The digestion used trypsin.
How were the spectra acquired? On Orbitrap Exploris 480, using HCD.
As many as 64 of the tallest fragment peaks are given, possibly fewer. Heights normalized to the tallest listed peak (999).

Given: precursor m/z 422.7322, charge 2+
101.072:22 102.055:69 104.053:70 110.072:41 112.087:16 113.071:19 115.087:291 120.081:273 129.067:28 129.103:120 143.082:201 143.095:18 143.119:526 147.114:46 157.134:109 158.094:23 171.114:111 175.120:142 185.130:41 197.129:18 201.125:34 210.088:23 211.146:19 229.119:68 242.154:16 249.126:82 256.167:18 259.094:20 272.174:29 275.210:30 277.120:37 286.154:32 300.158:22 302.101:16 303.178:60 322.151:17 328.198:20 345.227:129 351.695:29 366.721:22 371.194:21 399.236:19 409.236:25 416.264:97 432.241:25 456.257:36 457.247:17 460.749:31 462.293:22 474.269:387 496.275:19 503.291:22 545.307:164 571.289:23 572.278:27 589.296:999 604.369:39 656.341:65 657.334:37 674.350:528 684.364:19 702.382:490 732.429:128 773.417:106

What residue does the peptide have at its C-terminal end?
The residue is arginine (R).

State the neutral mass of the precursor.
It is 843.450 Da, since (m/z − 1.00728) × 2 gives that value.

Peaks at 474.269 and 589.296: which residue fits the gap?
That is a gap of 115.027, so it matches aspartate (D) (residue mass 115.027).

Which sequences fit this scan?
AAIDEGLR 0.99

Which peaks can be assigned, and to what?
imm. E 102.055, imm. R-NH3 112.087, a2 115.087, b2 143.082, int GL-CO 143.119, int AI-CO 157.134, y1-NH3 158.094, int GL 171.114, y1 175.120, int AI 185.130, int ID-CO 201.125, int ID 229.119, b3 256.167, int AID 300.158, int DEG 302.101, y3-NH3 328.198, y3 345.227, y6++ 351.695, b4 371.194, y4-H2O 456.257, y4-NH3 457.247, y4 474.269, y5-H2O 571.289, y5 589.296, y6-H2O 684.364, y6 702.382, y7 773.417

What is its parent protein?
CoA-substrate-specific enzyme activase domain protein (DEACI_2070, A0A8S0WNM3), residues 1042 to 1049.